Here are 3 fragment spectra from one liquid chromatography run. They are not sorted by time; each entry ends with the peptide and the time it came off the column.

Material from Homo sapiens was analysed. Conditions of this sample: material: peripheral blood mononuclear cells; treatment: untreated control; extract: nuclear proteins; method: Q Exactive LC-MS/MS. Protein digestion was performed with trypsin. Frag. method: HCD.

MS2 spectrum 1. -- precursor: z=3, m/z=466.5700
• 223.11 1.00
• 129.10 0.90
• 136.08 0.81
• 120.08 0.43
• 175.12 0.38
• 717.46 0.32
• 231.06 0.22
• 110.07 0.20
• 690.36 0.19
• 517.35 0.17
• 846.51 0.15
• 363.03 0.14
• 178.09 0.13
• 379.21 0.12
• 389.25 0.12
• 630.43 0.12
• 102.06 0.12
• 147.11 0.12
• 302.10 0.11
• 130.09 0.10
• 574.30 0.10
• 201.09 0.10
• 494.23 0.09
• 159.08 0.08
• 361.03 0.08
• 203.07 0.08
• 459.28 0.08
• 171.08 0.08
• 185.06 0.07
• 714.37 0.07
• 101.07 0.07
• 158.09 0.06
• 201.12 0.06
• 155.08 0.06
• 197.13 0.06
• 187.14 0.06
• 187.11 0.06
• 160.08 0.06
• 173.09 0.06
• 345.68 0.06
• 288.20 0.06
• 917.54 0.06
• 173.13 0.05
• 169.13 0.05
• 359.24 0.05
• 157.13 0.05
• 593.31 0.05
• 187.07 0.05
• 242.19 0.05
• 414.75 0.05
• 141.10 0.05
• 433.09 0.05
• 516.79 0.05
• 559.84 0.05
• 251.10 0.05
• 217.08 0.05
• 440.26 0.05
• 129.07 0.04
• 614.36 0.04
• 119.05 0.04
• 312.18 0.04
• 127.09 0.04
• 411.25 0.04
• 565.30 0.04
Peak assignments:
| m/z | ion |
|---|---|
| 175.12 | y1 +R |
| 288.20 | y2 +L |
| 389.25 | y3 +T |
| 517.35 | y4 +K |
| 630.43 | y5 +L |
| 717.46 | y6 +S |
| 359.24 | y6^2+ |
| 846.51 | y7 +E |
| 917.54 | y8 +A |
| 459.28 | y8^2+ |
| 516.79 | y9^2+ +D |
| 574.30 | y10^2+ +D |
| 251.10 | b2 +SY |
| 158.09 | y1-NH3 |
| 414.75 | y7-H2O^2+ |
| 565.30 | y10-H2O^2+ |
| 223.11 | a2 |
| 159.08 | int. DA-CO |
| 173.09 | int. AE-CO |
| 173.13 | int. SL-CO |
| 187.07 | int. DA |
| 201.09 | int. AE |
| 201.12 | int. SL |
| 203.07 | int. DD-CO |
| 217.08 | int. ES |
| 231.06 | int. DD |
| 242.19 | int. LK |
| 302.10 | int. DDA |
| 102.06 | imm. E |
| 136.08 | imm. Y |
Likeliest peptide: SYDDAESLKTLR (secure)
Elution time: 35.7 minutes

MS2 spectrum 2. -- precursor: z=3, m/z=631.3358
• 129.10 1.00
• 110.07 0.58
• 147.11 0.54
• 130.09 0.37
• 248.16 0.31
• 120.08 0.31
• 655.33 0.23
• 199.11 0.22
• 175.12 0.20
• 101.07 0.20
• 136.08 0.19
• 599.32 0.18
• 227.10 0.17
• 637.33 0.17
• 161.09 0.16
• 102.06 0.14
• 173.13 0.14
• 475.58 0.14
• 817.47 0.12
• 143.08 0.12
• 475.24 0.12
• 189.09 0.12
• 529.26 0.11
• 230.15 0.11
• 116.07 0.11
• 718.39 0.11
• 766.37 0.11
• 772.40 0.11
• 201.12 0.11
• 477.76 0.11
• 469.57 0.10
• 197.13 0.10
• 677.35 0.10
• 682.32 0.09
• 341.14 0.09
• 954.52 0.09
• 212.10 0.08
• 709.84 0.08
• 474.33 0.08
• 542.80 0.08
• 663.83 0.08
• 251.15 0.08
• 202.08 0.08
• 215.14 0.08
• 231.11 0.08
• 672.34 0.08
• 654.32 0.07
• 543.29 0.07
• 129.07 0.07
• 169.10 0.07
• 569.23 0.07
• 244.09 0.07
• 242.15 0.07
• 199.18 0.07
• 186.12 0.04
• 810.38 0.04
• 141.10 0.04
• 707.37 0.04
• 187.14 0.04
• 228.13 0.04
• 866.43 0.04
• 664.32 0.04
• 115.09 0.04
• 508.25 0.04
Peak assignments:
| m/z | ion |
|---|---|
| 147.11 | y1 +K |
| 248.16 | y2 +T |
| 474.33 | y4 +LL |
| 718.39 | y6 +ED |
| 817.47 | y7 +V |
| 954.52 | y8 +H |
| 477.76 | y8^2+ |
| 189.09 | b2 +TS |
| 569.23 | b5 +NEH |
| 682.32 | b6 +L |
| 810.38 | b7 +Q |
| 709.84 | b12^2+ |
| 766.37 | b13^2+ +L |
| 129.10 | y1-H2O |
| 130.09 | y1-NH3 |
| 230.15 | y2-H2O |
| 116.07 | y2-NH3^2+ |
| 529.26 | b9-H2O^2+ |
| 161.09 | a2 |
| 508.25 | int. EHLQ |
| 101.07 | imm. Q |
| 102.06 | imm. E |
| 110.07 | imm. H |
Likeliest peptide: TSNEHLQKHVEDLLTK (secure)
Elution time: 34.0 minutes

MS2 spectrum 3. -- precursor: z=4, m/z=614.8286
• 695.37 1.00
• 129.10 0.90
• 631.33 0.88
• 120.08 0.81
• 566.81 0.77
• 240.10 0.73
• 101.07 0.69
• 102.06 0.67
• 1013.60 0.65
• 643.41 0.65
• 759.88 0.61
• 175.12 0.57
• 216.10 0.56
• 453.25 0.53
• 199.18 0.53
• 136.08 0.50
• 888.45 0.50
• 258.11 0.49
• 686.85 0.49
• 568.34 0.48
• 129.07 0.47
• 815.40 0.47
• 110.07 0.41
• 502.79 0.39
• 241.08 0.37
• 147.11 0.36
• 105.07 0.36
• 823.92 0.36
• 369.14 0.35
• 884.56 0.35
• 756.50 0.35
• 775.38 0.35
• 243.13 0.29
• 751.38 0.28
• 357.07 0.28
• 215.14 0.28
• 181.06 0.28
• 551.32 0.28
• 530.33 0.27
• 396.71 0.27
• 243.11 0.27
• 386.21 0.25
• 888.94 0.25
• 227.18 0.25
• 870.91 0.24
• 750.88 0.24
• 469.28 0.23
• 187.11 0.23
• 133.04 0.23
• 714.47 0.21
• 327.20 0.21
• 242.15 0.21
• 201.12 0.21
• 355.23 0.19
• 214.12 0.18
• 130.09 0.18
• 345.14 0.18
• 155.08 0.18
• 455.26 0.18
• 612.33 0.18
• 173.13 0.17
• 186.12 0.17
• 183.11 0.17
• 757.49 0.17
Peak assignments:
| m/z | ion |
|---|---|
| 175.12 | y1 +R |
| 386.21 | y3 +PN |
| 396.71 | y6^2+ +YSR |
| 453.25 | y7^2+ +L |
| 502.79 | y8^2+ +V |
| 566.81 | y9^2+ +Q |
| 631.33 | y10^2+ +E |
| 695.37 | y11^2+ +Q |
| 759.88 | y12^2+ +E |
| 823.92 | y13^2+ +Q |
| 227.18 | b2 +LL |
| 355.23 | b3 +Q |
| 469.28 | b4 +N |
| 568.34 | b5 +V |
| 775.38 | y6-NH3 |
| 686.85 | y11-NH3^2+ |
| 750.88 | y12-H2O^2+ |
| 751.38 | y12-NH3^2+ |
| 815.40 | y13-NH3^2+ |
| 551.32 | b5-NH3 |
| 199.18 | a2 |
| 186.12 | int. NV-CO |
| 214.12 | int. NV |
| 215.14 | int. LE-CO |
| 240.10 | int. EQ-H2O |
| 242.15 | int. LQ |
| 243.11 | int. QN |
| 243.13 | int. LE |
| 258.11 | int. EQ |
| 327.20 | int. NVL |
| 455.26 | int. LQNV |
| 101.07 | imm. Q |
| 102.06 | imm. E |
| 136.08 | imm. Y |
Likeliest peptide: LLQNVLEQEQEQVLYSRPNR (secure)
Elution time: 133.3 minutes